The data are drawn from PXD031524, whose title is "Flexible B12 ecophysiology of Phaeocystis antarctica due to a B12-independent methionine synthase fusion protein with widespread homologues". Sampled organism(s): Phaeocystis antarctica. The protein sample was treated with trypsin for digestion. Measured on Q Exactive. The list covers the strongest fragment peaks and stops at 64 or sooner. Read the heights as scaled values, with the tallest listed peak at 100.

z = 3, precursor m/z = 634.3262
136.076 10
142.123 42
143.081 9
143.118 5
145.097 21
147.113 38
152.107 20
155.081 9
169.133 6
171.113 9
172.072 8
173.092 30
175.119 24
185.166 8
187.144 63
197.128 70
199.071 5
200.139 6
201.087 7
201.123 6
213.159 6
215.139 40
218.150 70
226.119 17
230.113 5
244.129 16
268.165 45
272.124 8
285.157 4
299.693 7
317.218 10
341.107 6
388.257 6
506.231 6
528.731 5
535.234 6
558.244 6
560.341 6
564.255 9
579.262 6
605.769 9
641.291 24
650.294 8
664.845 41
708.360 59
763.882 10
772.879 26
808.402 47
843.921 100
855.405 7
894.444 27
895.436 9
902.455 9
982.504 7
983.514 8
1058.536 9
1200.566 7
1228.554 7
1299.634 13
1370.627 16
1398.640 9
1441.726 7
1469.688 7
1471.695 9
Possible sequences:
  LTAAESPEDREAAATAVAK (99%)
Modified residues: none; Chemical formula: C79H133N23O31; Monoisotopic mass: 1899.9538 Da; Error: +1.6 ppm; Share of listed intensity explained: 69%; Bonds covered: 11 of 18; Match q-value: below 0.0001; Organism: Phaeocystis antarctica; Neutral mass: 1899.957 Da
Annotation: AA internal = 143.081, AV-CO internal = 143.118, TA-CO internal = 145.097, y1 = 147.113, TA-H2O internal = 155.081, AV internal = 171.113, TA internal = 173.092, a2 = 187.144, b2-H2O = 197.128, y2-H2O = 200.139, AE internal = 201.087, y2-NH3 = 201.123, b2 = 215.139, y2 = 218.150, TAA-H2O internal = 226.119, TAA internal = 244.129, b3-H2O = 268.165, AAE internal = 272.124, y3 = 317.218, y4 = 388.257, y6 = 560.341, y13 2+ = 664.845, y14 2+ = 708.360, y15-H2O 2+ = 763.882, y15 2+ = 772.879, y16 2+ = 808.402, y17 2+ = 843.921, y18 2+ = 894.444